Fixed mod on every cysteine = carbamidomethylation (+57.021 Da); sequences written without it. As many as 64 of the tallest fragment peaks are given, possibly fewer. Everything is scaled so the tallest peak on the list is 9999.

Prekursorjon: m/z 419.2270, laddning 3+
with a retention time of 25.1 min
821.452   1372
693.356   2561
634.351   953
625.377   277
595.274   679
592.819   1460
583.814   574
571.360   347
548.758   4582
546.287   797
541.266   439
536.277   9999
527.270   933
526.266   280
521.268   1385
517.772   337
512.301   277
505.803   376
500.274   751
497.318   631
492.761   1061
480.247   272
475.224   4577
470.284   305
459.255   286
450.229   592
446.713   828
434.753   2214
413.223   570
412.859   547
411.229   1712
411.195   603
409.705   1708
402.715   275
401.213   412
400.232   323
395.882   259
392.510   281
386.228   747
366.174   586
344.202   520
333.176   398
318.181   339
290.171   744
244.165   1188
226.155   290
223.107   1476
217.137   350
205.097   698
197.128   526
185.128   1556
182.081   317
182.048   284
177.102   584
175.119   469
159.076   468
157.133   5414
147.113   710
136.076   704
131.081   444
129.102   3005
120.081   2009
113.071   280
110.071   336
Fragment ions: y1 147.113, y2 244.165, y4 459.255, y5 546.287, y6 693.356, y7 821.452, y7++ 411.229, y8++ 492.761, y9++ 536.277, y10++ 592.819, b2 185.128, y1-H2O 129.102, y2-H2O 226.155, y7-NH3++ 402.715, y9-H2O++ 527.270, y10-H2O++ 583.814, a2 157.133, prec-H2O+++ 413.223, SYKF internal 526.266, imm F 120.081, imm Y 136.076
Interpretation: ALSYKFSNTPK
Conf.: very high, 99%
Mods: none; Error: -1.3 ppm; Matched intensity: 52%; Cleavages seen: 9 of 10; Measured neutral mass: 1254.659 Da; Order not fixed by the main ion series: N8-T9

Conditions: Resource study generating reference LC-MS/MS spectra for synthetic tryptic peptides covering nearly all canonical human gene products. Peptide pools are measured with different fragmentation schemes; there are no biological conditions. Sample conditions: run type: standard. Fragmentation was carried out by HCD. Origin: chemical peptide synthesis.